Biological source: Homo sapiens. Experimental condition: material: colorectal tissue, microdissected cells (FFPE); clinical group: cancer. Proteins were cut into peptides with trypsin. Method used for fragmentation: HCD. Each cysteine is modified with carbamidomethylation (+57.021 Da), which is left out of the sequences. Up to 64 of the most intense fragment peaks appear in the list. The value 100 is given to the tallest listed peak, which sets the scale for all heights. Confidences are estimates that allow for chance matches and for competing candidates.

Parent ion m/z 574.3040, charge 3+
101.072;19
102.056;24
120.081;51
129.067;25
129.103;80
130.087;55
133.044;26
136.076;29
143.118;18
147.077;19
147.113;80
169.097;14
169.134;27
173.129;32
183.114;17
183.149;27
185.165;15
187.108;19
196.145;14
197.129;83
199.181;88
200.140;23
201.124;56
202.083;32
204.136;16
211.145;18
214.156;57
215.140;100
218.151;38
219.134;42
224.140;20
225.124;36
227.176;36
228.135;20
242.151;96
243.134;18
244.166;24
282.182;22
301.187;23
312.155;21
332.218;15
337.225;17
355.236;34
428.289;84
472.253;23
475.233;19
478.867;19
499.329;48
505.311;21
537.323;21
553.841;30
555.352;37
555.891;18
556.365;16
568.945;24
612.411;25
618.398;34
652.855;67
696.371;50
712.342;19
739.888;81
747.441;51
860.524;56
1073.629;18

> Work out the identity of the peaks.
a1 102.056, y1-H2O 129.103, y1-NH3 130.087, immonium C(cam) 133.044, y1 147.113, a2 215.140, b2-H2O 225.124, b2 243.134, y5-NH3^2 301.187, b3-H2O 312.155, y4 505.311, y9^2 537.323, y5 618.398, y11^2 652.855, y12^2 696.371, y13^2 739.888, y6 747.441, y7 860.524, y9 1073.629

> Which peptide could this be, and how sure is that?
1. ELSSCANVLELTRTK (0.99)